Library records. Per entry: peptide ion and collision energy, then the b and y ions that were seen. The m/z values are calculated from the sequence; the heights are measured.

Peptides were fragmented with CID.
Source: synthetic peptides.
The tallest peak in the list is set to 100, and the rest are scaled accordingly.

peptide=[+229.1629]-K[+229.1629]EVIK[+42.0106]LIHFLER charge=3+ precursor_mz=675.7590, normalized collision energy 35
282.6606 4 y4 2+
294.2177 3 b1 2+
304.1616 2 y2
351.1901 2 y5 2+
358.7390 37 b2 2+
407.7321 2 y6 2+
408.2732 25 b3 2+
417.2456 7 y3
464.2742 31 y7 2+
549.3269 8 y8 2+
549.8680 77 b5 2+
564.3140 25 y4
587.4281 6 b1
605.8690 14 y9 2+
606.4100 100 b6 2+
655.4032 19 y10 2+
662.9520 43 b7 2+
701.3729 49 y5
716.4707 2 b2
731.4815 30 b8 2+
805.0157 6 b9 2+
814.4570 35 y6
815.5391 18 b3
861.5577 6 b10 2+
926.0790 42 b11 2+
927.5411 21 y7
928.6232 12 b4
1097.6466 17 y8
1098.7288 6 b5
1210.7307 10 y9
1211.8127 11 b6
1309.7991 4 y10
1324.8969 3 b7
1438.8417 3 y11

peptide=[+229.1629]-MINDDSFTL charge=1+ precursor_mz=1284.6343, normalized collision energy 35
361.2107 2 b1
474.2948 9 b2
588.3377 10 b3
703.3646 57 b4
818.3915 100 b5
905.4236 28 b6
924.4309 2 y8
1052.4921 57 b7
1153.5397 47 b8

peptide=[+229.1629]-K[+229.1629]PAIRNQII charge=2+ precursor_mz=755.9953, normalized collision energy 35
378.7400 2 y6 2+
434.8047 3 b4 2+
462.7849 17 y8 2+
512.8552 13 b5 2+
569.8767 22 b6 2+
587.4281 67 b1
633.9059 32 b7 2+
643.3886 16 y5
684.4809 1 b2
690.4480 49 b8 2+
827.5098 2 y7
868.6021 5 b4
924.5625 100 y8
1024.7031 1 b5

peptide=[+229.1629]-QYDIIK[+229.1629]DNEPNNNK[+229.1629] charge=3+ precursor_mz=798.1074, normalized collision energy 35
358.2288 13 b1
359.7059 2 y4 2+
376.2757 7 y1
408.2323 6 y5 2+
490.3187 8 y2
521.2921 6 b2
587.2885 4 y8 2+
604.3616 10 y3
610.3762 14 b6 2+
636.3190 75 b3
667.8896 100 b7 2+
718.4045 5 y4
724.9111 39 b8 2+
749.4031 13 b4
765.9175 35 y9 2+
789.4324 27 b9 2+
815.4573 78 y5
822.4595 12 y10 2+
837.9588 5 b10 2+
862.4872 13 b5
879.0015 58 y11 2+
894.9803 9 b11 2+
936.5150 14 y12 2+
944.4999 9 y6
952.0017 10 b12 2+
1009.0232 18 b13 2+
1018.0466 17 y13 2+
1058.5428 46 y7
1173.5697 9 y8
1219.7451 3 b6
1334.7720 5 b7
1448.8149 1 b8
1577.8575 7 b9

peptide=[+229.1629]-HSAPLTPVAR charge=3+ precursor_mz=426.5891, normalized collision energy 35
175.1190 5 y1
184.1182 1 b1 2+
221.6423 10 y4 2+
227.6342 4 b2 2+
246.1561 1 y2
263.1528 20 b3 2+
272.1661 6 y5 2+
311.6791 11 b4 2+
328.7081 1 y6 2+
345.2245 5 y3
367.2291 4 b1
368.2212 47 b5 2+
377.2345 100 y7 2+
412.7531 12 y8 2+
418.7450 25 b6 2+
442.2773 35 y4
454.2611 4 b2
456.2691 1 y9 2+
467.2714 1 b7 2+
516.8056 3 b8 2+
525.2983 78 b3
543.3250 19 y5
552.3242 7 b9 2+
656.4090 4 y6
735.4351 4 b5
753.4617 13 y7
836.4828 4 b6

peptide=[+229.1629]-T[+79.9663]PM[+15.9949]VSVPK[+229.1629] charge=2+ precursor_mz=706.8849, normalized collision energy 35
376.2757 3 y1
411.1842 70 b1
473.3285 49 y2
501.7964 3 y7 2+
572.3969 7 y3
655.2724 4 b3
659.4290 23 y4
754.3408 7 b4
758.4974 6 y5
841.3728 2 b5
940.4412 9 b6
1002.5855 100 y7

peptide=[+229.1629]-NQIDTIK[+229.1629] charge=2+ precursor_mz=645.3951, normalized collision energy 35
344.2131 15 b1
376.2757 43 y1
472.2717 25 b2
473.7922 14 y6 2+
489.3598 11 y2
585.3558 22 b3
590.4075 98 y3
700.3827 100 b4
705.4344 30 y4
801.4304 14 b5
818.5185 20 y5
914.5145 14 b6
946.5771 10 y6

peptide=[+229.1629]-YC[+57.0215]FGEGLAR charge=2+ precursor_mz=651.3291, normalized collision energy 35
246.1561 2 y2
359.2401 2 y3
393.2336 26 b1
416.2616 89 y4
545.3042 4 y5
553.2642 29 b2
602.3256 20 y6
700.3326 28 b3
749.3940 28 y7
757.3541 21 b4
886.3967 100 b5
909.4247 60 y8
943.4181 68 b6
1056.5022 51 b7
1127.5393 43 b8

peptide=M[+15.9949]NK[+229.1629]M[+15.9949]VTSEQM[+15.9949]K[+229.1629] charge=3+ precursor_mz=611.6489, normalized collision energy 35
262.0856 4 b2
310.1754 4 b3 2+
326.1885 16 y3 2+
376.2757 48 y1
383.6931 12 b4 2+
390.7098 4 y4 2+
433.2273 36 b5 2+
434.2258 24 y5 2+
483.7511 32 b6 2+
484.7496 28 y6 2+
523.3112 68 y2
527.2672 20 b7 2+
534.2839 32 y7 2+
591.7885 100 b8 2+
619.3435 8 b3
651.3697 44 y3
655.8177 20 b9 2+
729.3354 20 b10 2+
780.4123 24 y4
786.4305 4 y9 2+
865.4473 12 b5
867.4443 44 y5
966.4950 8 b6
968.4920 36 y6
1053.5270 8 b7
1067.5604 8 y7
1182.5696 4 b8

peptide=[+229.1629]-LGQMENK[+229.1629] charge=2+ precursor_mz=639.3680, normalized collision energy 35
343.2543 39 b1
375.7045 2 y4 2+
376.2757 28 y1
400.2757 18 b2
439.7338 1 y5 2+
490.3187 65 y2
528.3343 51 b3
619.3613 41 y3
659.3748 24 b4
750.4017 48 y4
788.4174 55 b5
878.4603 15 y5
902.4603 23 b6
935.4818 100 y6

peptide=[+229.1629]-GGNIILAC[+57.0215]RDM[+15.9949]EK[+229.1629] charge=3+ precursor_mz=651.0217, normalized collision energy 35
188.6415 2 y1 2+
287.1917 9 b1
326.6805 1 y3 2+
344.2131 4 b2
376.2757 73 y1
384.1940 4 y4 2+
458.2561 28 b3
462.2445 7 y5 2+
505.3183 32 y2
542.2598 9 y6 2+
571.3401 84 b4
577.7784 12 y7 2+
592.8422 51 b9 2+
634.3204 26 y8 2+
652.3537 4 y3
684.4242 94 b5
690.8625 21 y9 2+
723.8734 7 b11 2+
747.4045 11 y10 2+
767.3807 40 y4
788.3947 61 b12 2+
797.5082 100 b6
804.4260 6 y11 2+
832.9367 34 y12 2+
868.5453 84 b7
1028.5760 11 b8
1154.5496 2 y7
1184.6771 2 b9
1299.7041 5 b10
1575.7821 2 b12

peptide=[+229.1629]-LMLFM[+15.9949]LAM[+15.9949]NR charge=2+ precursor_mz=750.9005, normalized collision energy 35
289.1619 3 y2
343.2543 100 b1
384.1806 1 y6 2+
436.1973 9 y3
457.7148 56 y7 2+
474.2948 73 b2
507.2344 12 y4
514.2568 3 y8 2+
579.7770 4 y9 2+
587.3788 56 b3
620.3185 21 y5
734.4473 42 b4
767.3539 14 y6
881.4826 37 b5
914.4222 40 y7
994.5667 28 b6
1027.5063 33 y8
1065.6038 33 b7
1158.5469 49 y9
1212.6392 10 b8
1326.6821 16 b9

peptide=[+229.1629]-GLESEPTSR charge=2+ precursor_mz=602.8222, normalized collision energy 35
175.1190 2 y1
230.6293 5 y4 2+
262.1510 2 y2
287.1917 5 b1
400.2757 10 b2
460.2514 85 y4
529.3184 28 b3
589.2940 2 y5
616.3503 11 b4
676.3260 24 y6
745.3929 100 b5
805.3687 8 y7
842.4457 1 b6
918.4527 4 y8
943.4934 9 b7
1030.5254 8 b8

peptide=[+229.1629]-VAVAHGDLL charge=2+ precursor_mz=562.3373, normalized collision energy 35
354.2237 9 b5 2+
382.7345 5 b6 2+
400.2757 2 b2
440.2479 100 b7 2+
496.7899 64 b8 2+
499.3441 6 b3
570.3813 10 b4
625.3304 2 y6
707.4402 8 b5
764.4617 2 b6